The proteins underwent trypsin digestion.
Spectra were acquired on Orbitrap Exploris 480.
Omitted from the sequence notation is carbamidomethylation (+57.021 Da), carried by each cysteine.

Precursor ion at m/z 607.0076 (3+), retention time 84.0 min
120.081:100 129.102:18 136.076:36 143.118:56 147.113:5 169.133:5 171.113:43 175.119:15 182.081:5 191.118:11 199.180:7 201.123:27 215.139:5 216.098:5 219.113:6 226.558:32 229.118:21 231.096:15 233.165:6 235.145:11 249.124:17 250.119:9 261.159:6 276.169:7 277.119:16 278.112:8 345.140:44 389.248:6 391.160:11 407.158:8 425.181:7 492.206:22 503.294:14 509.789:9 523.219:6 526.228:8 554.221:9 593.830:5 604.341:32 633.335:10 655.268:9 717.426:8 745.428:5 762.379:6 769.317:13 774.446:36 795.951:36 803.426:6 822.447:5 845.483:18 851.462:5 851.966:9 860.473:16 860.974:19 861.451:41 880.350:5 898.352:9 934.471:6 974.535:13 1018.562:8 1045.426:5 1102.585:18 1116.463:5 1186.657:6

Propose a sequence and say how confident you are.
1. VETIRFDIAGLTNITR (firm, 99%)

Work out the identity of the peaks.
- F immonium, 120.081
- internal GL-CO, 143.118
- internal GL, 171.113
- y1, 175.119
- a2, 201.123
- internal TI, 215.139
- internal TN, 216.098
- b2, 229.118
- internal ET, 231.096
- y2, 276.169
- y3, 389.248
- y4, 503.294
- y5, 604.341
- y6, 717.426
- y13^2, 745.428
- y7, 774.446
- y14^2, 795.951
- y8, 845.483
- y15-H2O^2, 851.462
- y15-NH3^2, 851.966
- y15^2, 860.473
- y15^2 M+1, 860.974
- b7, 861.451
- b8, 974.535
- b10, 1102.585